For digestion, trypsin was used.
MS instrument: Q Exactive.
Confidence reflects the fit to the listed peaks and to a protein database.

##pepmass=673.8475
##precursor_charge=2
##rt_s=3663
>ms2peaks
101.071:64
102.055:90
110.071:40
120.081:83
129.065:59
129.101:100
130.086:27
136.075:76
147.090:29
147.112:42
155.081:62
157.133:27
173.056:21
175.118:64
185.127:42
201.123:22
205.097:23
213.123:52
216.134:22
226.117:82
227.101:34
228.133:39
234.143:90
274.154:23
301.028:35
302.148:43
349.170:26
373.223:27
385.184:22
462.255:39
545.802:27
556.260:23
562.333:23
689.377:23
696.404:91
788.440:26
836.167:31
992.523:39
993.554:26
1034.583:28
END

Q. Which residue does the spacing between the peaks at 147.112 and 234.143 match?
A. That is a gap of 87.031, so it matches serine (S) (residue mass 87.032).

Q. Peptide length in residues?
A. Residue count: 13.

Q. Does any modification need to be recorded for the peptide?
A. Yes, report deamidation on N11.

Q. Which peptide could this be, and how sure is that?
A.
#1 AGEPGFVQVLN[+0.9840]SK 98%

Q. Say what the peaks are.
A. 129.10 = y1-H2O, 234.14 = y2, 102.06 = immonium E, 120.08 = immonium F, 101.07 = a2, 129.07 = b2, 302.15 = int. PGF, 147.11 = y1, 462.26 = y4, 992.52 = y9, 130.09 = y1-NH3, 788.44 = y7, 349.17 = y3, 689.38 = y6, 216.13 = y2-H2O

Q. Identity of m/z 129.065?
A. m/z 129.065 corresponds to b2, i.e. the first 2 residues (AG), charge 1+.